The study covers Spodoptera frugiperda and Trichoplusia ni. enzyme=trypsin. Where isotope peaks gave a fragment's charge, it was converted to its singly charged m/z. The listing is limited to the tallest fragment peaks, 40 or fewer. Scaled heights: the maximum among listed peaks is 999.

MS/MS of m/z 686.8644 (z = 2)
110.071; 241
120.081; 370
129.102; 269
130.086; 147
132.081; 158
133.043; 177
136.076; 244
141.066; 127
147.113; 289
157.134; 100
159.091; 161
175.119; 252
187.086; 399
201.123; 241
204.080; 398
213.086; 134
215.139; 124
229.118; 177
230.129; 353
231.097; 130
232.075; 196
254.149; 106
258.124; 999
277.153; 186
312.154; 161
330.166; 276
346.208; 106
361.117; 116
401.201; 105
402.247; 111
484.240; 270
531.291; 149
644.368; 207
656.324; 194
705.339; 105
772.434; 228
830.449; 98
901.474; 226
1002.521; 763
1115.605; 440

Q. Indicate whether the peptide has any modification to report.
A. No.

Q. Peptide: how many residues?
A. Residues: 11.

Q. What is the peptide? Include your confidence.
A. AWITEQIENLR [confident]

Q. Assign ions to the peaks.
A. {"Imm-W": 159.091, "y1": 175.119, "internal TE-H2O": 213.086, "internal IT": 215.139, "a2": 230.129, "internal TE": 231.097, "b2": 258.124, "y3": 402.247, "y4": 531.291, "y5": 644.368, "y6": 772.434, "y7": 901.474, "y8": 1002.521, "y9": 1115.605}

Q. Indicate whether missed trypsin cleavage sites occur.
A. No, none.